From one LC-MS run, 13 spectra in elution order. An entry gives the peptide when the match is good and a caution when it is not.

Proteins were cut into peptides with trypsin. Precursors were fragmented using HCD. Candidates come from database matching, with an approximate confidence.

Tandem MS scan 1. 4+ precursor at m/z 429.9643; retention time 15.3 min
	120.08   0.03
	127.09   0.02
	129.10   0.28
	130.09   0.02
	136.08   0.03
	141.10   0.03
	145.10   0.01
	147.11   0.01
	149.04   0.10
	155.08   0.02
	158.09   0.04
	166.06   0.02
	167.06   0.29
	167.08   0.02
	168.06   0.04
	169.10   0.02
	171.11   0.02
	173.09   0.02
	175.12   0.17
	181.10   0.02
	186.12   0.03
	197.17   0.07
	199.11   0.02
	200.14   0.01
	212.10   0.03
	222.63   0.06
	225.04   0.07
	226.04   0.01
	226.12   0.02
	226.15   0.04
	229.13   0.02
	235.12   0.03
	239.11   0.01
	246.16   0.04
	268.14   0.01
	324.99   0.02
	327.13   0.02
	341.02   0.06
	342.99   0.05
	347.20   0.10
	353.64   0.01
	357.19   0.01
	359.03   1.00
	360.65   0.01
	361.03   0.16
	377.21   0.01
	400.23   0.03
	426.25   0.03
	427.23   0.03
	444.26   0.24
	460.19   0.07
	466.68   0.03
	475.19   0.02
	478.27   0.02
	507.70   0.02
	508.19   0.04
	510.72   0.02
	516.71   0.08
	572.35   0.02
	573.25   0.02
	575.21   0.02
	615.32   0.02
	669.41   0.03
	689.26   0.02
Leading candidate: KIPNDNDNVPKPTAR + a calcium ion in place of two protons (+37.947 Da) (site open)
Conf.: 90%
Alternatives: -
Assignments: 175.12 y1, 246.16 y2, 347.20 y3, 444.26 y4, 222.63 y4++, 572.35 y5, 669.41 y6, 360.65 b6++, 475.19 b8++, 573.25 b10++, 158.09 y1-NH3, 229.13 y2-NH3, 426.25 y4-H2O, 427.23 y4-NH3, 466.68 b8-NH3++

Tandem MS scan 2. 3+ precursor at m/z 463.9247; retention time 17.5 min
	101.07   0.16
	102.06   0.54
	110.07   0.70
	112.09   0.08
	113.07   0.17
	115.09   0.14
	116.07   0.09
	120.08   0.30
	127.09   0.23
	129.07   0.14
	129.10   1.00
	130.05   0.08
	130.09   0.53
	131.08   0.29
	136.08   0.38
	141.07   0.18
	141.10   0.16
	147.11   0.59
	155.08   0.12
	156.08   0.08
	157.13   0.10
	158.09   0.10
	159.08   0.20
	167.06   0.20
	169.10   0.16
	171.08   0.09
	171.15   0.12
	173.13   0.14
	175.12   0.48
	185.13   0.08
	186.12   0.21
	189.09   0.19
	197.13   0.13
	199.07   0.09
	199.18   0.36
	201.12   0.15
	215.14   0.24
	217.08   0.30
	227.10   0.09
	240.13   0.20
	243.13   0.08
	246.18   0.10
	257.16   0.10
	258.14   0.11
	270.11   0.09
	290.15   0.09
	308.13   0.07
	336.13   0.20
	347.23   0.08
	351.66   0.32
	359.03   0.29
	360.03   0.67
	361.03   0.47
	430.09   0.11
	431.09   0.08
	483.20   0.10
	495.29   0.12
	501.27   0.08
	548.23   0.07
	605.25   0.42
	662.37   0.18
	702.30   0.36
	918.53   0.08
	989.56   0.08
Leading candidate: ASELAAK[Carbamidomethyl]SVETVK
Conf.: 70%
Alternatives: -
Assignments: 147.11 y1, 246.18 y2, 347.23 y3, 662.37 y6, 918.53 y8, 989.56 y9, 495.29 y9++, 159.08 b2, 129.10 y1-H2O, 130.09 y1-NH3, 141.07 b2-H2O, 270.11 b3-H2O, 131.08 a2, 102.06 E immonium

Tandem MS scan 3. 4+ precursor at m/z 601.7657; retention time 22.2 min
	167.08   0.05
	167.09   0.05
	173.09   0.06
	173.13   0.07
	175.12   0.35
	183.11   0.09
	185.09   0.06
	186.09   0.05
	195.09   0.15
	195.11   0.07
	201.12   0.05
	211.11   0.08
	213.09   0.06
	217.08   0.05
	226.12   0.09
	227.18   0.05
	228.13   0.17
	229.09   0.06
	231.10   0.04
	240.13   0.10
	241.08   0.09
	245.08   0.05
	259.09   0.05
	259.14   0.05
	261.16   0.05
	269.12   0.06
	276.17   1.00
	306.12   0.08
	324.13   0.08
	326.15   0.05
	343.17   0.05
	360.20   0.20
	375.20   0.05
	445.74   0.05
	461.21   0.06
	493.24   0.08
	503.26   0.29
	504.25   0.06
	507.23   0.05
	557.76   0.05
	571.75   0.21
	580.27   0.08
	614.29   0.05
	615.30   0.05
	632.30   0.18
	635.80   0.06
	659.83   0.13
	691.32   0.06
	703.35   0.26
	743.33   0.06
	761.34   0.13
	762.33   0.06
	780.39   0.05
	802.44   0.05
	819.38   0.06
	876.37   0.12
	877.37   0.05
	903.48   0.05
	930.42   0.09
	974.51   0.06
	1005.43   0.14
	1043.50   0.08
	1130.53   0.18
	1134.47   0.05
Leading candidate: HGEWRPSYEKEEDEEE[Methyl]GQR
Conf.: 85%
Alternatives: -
Assignments: 175.12 y1, 360.20 y3, 503.26 y4, 632.30 y5, 761.34 y6, 876.37 y7, 1134.47 y9, 195.09 b2, 324.13 b3, 507.23 b8++, 571.75 b9++, 635.80 b10++, 343.17 y3-NH3, 614.29 y5-H2O, 743.33 y6-H2O, 306.12 b3-H2O, 691.32 b11-H2O++, 167.09 a2

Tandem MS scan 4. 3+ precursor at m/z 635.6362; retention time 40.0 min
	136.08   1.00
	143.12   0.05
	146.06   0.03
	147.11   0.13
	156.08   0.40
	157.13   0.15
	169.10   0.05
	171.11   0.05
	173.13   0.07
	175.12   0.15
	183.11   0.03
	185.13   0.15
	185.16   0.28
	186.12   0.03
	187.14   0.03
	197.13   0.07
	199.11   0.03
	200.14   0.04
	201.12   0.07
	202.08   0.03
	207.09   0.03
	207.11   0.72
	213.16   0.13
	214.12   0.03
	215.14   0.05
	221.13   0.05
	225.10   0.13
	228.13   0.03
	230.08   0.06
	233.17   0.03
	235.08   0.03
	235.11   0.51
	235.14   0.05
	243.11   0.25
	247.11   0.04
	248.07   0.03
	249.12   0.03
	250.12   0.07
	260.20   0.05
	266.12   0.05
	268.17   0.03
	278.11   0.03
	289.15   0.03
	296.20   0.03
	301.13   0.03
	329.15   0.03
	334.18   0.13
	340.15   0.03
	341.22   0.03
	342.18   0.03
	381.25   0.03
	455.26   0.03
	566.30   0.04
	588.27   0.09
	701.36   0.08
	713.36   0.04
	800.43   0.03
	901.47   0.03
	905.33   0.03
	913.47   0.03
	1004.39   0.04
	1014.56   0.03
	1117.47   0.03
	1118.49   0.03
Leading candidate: AYVIVNDSC[Carbamidomethyl]YHQLVSH
Conf.: 65%
Alternatives: -
Assignments: 156.08 y1, 243.11 y2, 342.18 y3, 455.26 y4, 228.13 y4++, 235.11 b2, 334.18 b3, 225.10 y2-H2O, 566.30 y5-NH3, 207.11 a2, 185.16 int VI-CO, 186.12 int VN-CO, 202.08 int ND-CO, 213.16 int VI, 214.12 int VN, 230.08 int ND, 248.07 int SC[Carbamidomethyl], 266.12 int HQ, 301.13 int YH, 329.15 int VND, 341.22 int QLV, 136.08 Y immonium

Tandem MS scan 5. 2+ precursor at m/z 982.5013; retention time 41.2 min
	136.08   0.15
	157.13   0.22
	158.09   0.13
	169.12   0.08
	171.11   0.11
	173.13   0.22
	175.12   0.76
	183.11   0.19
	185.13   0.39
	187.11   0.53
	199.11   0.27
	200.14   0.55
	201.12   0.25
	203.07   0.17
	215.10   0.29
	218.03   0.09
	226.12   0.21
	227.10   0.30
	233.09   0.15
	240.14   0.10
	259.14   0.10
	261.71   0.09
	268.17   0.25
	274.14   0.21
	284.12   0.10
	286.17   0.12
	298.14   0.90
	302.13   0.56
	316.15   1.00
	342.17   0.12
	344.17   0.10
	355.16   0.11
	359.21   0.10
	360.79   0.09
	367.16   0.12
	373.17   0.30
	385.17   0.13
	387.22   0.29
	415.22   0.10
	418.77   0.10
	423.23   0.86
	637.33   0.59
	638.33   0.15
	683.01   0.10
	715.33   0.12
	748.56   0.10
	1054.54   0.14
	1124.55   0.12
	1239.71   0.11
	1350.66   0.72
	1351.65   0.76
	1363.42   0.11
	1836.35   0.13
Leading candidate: ISDVAKPEASLTDVDFTR
Conf.: 90%
Alternatives: -
Assignments: 175.12 y1, 423.23 y3, 637.33 y5, 1124.55 y10, 1350.66 y12, 201.12 b2, 316.15 b3, 415.22 b4, 158.09 y1-NH3, 259.14 y2-NH3, 183.11 b2-H2O, 298.14 b3-H2O, 173.13 a2, 387.22 a4, 171.11 int VA, 187.11 int DV-CO, 199.11 int PE-CO, 200.14 int AK, 203.07 int SD, 215.10 int DV, 227.10 int PE, 284.12 int SDV-H2O, 302.13 int SDV, 373.17 int SDVA, 385.17 int PEAS

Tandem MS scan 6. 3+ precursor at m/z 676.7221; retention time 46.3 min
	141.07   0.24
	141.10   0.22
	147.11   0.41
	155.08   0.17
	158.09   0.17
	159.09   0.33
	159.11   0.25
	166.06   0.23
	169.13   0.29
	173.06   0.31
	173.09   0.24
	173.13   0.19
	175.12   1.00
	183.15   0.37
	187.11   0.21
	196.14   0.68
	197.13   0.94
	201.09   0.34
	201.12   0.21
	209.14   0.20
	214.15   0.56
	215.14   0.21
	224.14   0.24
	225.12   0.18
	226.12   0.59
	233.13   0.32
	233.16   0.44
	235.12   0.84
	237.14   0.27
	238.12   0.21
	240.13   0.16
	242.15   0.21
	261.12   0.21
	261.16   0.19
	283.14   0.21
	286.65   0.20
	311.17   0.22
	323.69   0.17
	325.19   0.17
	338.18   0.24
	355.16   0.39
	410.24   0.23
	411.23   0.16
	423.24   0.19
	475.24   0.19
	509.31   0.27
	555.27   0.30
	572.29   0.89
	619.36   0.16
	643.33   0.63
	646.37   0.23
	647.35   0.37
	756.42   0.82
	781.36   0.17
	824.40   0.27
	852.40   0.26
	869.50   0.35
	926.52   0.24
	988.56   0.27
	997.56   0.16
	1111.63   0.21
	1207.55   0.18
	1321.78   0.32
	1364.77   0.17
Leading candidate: QLSVVHPINK[Carbamyl]LLAPHYR
Conf.: 90%
Alternatives: -
Assignments: 175.12 y1, 338.18 y2, 475.24 y3, 238.12 y3++, 572.29 y4, 286.65 y4++, 643.33 y5, 756.42 y6, 869.50 y7, 1364.77 y11, 242.15 b2, 988.56 b9, 158.09 y1-NH3, 555.27 y4-NH3, 224.14 b2-H2O, 225.12 b2-NH3, 311.17 b3-H2O, 410.24 b4-H2O, 509.31 b5-H2O, 646.37 b6-H2O, 647.35 b6-NH3, 323.69 b6-H2O++, 214.15 a2, 159.11 int SV-CO, 173.13 int LS-CO, 187.11 int SV, 201.12 int LS, 209.14 int VH-CO, 235.12 int HP, 237.14 int VH, 325.19 int PIN, 423.24 int SVVH

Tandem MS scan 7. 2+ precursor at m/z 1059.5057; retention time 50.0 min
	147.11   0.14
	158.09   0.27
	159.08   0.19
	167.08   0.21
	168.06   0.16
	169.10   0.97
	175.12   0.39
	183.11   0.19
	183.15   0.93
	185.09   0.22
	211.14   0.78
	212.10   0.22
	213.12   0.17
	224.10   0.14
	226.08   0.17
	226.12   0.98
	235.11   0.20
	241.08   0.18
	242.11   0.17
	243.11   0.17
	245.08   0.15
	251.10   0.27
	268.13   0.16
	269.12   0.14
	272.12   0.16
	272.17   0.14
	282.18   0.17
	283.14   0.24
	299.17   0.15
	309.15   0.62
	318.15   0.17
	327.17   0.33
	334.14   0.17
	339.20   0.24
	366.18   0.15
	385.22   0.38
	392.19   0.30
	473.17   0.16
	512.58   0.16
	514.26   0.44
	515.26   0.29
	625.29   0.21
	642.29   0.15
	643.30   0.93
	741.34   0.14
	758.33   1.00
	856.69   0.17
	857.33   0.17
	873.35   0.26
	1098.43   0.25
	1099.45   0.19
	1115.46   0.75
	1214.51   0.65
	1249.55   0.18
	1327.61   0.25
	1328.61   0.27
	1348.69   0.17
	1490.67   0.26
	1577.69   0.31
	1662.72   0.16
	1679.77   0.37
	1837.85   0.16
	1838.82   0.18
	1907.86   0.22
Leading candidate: IPAGTTSYLVNQDDEED[Dehydrated]LR
Conf.: 45%
Alternatives: LPAGTTSYLVNQDDEED[Dehydrated]LR (45%)
Assignments for the leading candidate: 175.12 y1, 385.22 y3, 514.26 y4, 643.30 y5, 758.33 y6, 873.35 y7, 1115.46 y9, 1214.51 y10, 1327.61 y11, 1490.67 y12, 1577.69 y13, 1907.86 y17, 211.14 b2, 282.18 b3, 339.20 b4, 158.09 y1-NH3, 625.29 y5-H2O, 1098.43 y9-NH3, 183.15 a2, 159.08 int GT, 169.10 int PA, 226.12 int PAG, 243.11 int NQ, 245.08 int DE, 251.10 int SY, 327.17 int PAGT, 1328.61 y11 isotope

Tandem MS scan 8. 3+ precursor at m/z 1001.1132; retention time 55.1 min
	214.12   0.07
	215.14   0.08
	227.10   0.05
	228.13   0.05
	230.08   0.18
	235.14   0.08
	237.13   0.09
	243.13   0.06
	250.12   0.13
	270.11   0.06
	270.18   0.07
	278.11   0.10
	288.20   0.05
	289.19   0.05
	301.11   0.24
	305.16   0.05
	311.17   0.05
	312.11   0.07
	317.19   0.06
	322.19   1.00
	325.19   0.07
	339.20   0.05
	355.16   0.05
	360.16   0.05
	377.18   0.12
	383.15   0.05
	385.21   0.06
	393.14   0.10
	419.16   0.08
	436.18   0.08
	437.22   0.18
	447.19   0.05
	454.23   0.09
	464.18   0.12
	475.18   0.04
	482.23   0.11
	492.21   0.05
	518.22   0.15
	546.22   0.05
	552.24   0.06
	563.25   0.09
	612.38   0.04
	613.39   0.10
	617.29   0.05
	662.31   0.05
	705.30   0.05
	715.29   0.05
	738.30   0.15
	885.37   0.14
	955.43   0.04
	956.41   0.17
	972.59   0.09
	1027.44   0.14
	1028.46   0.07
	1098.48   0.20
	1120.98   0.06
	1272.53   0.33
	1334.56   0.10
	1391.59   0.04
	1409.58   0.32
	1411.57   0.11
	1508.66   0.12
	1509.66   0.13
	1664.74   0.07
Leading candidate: VVADNYVTDDSGTGVVHC[Propionamide]AAAFGEDDFR
Conf.: 90%
Alternatives: -
Assignments: 322.19 y2, 437.22 y3, 552.24 y4, 738.30 y6, 885.37 y7, 956.41 y8, 1027.44 y9, 1098.48 y10, 1272.53 y11, 1409.58 y12, 705.30 y12++, 1508.66 y13, 1664.74 y15, 955.43 y18++, 1120.98 y21++, 270.18 b3, 385.21 b4, 662.31 b6, 305.16 y2-NH3, 1391.59 y12-H2O, 482.23 b5-NH3, 214.12 int AAA, 230.08 int DN, 237.13 int VH, 250.12 int NY-CO, 278.11 int NY, 301.11 int ADN, 312.11 int HC[Propionamide], 377.18 int NYV, 383.15 int HC[Propionamide]A, 393.14 int DNY, 464.18 int ADNY, 492.21 int DNYV, 1509.66 y13 isotope

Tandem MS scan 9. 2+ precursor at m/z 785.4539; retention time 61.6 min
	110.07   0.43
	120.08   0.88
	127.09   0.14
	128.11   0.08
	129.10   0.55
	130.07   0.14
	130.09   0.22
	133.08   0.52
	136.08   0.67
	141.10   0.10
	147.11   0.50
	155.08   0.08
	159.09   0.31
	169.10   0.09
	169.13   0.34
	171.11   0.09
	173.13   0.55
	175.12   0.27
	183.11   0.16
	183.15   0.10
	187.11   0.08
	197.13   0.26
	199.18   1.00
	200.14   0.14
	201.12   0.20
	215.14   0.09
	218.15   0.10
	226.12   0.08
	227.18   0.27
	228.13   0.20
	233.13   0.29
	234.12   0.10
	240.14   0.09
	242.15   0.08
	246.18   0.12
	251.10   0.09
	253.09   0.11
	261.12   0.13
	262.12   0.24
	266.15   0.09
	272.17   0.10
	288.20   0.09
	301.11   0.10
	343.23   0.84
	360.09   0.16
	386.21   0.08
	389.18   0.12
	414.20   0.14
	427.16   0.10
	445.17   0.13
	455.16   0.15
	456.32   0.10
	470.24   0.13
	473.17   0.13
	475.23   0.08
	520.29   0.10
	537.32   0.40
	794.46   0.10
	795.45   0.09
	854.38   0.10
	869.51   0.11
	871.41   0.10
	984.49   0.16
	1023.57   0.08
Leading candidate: LIGGFNVADNIIPVK
Conf.: 85%
Alternatives: -
Assignments: 147.11 y1, 246.18 y2, 343.23 y3, 456.32 y4, 869.51 y8, 227.18 b2, 129.10 y1-H2O, 130.09 y1-NH3, 199.18 a2, 228.13 int IGG, 262.12 int GGF, 301.11 int ADN, 414.20 int ADNI, 120.08 F immonium

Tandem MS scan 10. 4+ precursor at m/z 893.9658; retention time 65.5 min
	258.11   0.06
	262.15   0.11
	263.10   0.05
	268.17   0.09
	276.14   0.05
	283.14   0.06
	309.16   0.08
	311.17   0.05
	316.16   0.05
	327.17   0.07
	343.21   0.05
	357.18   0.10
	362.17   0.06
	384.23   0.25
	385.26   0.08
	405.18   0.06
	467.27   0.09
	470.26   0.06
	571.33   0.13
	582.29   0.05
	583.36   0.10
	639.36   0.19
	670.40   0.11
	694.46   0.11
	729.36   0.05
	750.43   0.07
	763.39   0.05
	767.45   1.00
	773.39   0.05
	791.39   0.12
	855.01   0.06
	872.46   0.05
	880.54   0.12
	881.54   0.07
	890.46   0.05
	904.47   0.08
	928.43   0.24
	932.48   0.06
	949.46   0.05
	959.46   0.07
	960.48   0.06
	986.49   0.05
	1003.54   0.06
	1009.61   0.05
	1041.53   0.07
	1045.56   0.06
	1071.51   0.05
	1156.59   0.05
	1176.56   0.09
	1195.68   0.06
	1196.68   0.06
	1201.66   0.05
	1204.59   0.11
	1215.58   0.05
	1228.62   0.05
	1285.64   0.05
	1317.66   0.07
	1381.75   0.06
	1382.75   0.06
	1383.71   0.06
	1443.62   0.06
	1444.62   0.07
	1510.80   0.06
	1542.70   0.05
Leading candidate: unassigned

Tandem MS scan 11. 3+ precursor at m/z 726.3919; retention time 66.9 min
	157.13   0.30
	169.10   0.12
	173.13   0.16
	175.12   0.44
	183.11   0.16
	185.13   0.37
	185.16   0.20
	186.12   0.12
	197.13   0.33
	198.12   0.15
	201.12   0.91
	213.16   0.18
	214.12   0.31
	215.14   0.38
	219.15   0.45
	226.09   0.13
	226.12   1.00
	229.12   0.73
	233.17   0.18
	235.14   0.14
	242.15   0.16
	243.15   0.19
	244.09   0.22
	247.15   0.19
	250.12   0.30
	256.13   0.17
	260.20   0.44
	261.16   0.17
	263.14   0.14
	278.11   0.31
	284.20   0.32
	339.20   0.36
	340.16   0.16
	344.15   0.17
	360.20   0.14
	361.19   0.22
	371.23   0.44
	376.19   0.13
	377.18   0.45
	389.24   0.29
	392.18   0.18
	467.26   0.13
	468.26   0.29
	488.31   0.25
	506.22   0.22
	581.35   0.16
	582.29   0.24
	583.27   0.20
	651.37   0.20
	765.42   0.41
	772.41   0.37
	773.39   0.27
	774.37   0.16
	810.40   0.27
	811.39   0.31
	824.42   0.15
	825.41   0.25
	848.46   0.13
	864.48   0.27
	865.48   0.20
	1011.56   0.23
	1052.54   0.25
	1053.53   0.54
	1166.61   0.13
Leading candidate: KNPQLQ[Deamidated]DLDIFVNYVEIK
Conf.: 75%
Alternatives: KNPQLQDLDIFVNYVEIK isolated at M+1 (10%)
Assignments for the leading candidate: 260.20 y2, 389.24 y3, 488.31 y4, 651.37 y5, 765.42 y6, 864.48 y7, 1011.56 y8, 243.15 b2, 468.26 b4, 581.35 b5, 825.41 b7, 1053.53 b9, 1166.61 b10, 371.23 y3-H2O, 226.12 b2-NH3, 339.20 int PQL, 344.15 int DLD, 361.19 int FVN, 376.19 int DIF, 377.18 int VNY, 392.18 int YVE, 506.22 int NYVE, 583.27 int PQLQ[Deamidated]D

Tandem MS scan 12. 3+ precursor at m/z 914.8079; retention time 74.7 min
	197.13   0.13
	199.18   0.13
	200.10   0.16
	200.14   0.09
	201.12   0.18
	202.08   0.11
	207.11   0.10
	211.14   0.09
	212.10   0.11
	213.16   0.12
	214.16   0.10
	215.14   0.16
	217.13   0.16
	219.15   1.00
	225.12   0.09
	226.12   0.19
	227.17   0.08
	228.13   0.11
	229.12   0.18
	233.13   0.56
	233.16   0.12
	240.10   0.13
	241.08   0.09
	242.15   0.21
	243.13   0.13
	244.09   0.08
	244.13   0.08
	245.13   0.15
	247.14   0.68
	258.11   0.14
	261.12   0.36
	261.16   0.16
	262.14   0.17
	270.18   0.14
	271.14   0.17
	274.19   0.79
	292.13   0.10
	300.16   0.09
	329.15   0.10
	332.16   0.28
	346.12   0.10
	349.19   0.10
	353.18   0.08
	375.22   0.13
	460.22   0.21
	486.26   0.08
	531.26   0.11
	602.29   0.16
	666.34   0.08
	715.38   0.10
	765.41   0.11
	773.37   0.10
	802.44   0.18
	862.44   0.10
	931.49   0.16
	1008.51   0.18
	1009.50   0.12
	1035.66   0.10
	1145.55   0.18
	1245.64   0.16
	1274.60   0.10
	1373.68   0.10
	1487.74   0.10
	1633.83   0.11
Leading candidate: VFFPYAQAAIFLVEHGADVYQIDK isolated at M+1
Conf.: 45%
Alternatives: VFFPYAQAALFLVEHGADVYQIDK isolated at M+1 (45%)
Assignments for the leading candidate: 262.14 y2, 375.22 y3, 666.34 y5, 765.41 y6, 1008.51 y9, 1145.55 y10, 1274.60 y11, 1373.68 y12, 1633.83 y14, 247.14 b2, 931.49 b17++, 244.13 y2-H2O, 486.26 y4-NH3, 862.44 y7-H2O, 219.15 a2, 244.09 int GAD, 271.14 int AQA, 332.16 int PYA, 531.26 int PYAQA, 602.29 int PYAQAA

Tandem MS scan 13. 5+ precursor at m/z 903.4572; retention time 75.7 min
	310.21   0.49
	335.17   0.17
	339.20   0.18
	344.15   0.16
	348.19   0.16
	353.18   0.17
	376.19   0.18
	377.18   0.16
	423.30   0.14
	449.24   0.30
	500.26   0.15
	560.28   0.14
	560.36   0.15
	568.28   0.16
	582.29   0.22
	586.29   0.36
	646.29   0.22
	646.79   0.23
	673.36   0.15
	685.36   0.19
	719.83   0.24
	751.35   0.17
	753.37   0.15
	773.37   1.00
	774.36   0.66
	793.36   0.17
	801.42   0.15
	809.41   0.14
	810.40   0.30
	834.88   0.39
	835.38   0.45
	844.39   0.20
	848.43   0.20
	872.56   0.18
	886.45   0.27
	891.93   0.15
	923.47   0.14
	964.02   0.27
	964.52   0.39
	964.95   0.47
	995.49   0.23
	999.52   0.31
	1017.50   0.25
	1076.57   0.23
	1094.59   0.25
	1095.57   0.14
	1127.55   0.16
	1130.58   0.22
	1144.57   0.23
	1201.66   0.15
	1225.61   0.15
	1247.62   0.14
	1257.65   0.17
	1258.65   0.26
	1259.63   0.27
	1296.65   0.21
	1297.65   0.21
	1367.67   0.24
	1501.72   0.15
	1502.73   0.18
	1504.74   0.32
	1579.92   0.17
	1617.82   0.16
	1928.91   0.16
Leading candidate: DGQNTPHYHLQFFTLEPNSVFLPVLLHAAMVFYVHTGSGK isolated at M+1
Conf.: 75%
Alternatives: DGQNTPHYHLQFFTLEPN[Deamidated]SVFLPVLLHAAMVFYVHTGSGK (15%)
Assignments for the leading candidate: 348.19 y4, 449.24 y5, 586.29 y6, 685.36 y7, 848.43 y8, 995.49 y9, 1225.61 y11, 1296.65 y12, 1367.67 y13, 1504.74 y14, 1617.82 y15, 809.41 y15++, 964.02 y18++, 646.29 b11++, 719.83 b12++, 793.36 b13++, 1928.91 b16, 964.95 b16++, 568.28 y6-H2O, 1076.57 y10-H2O, 834.88 b14-H2O++, 835.38 b14-NH3++, 891.93 b15-NH3++, 310.21 int LPV, 423.30 int LPVL, 560.36 int PVLLH, 646.79 b11++ isotope, 964.52 y18++ isotope, 1297.65 y12 isotope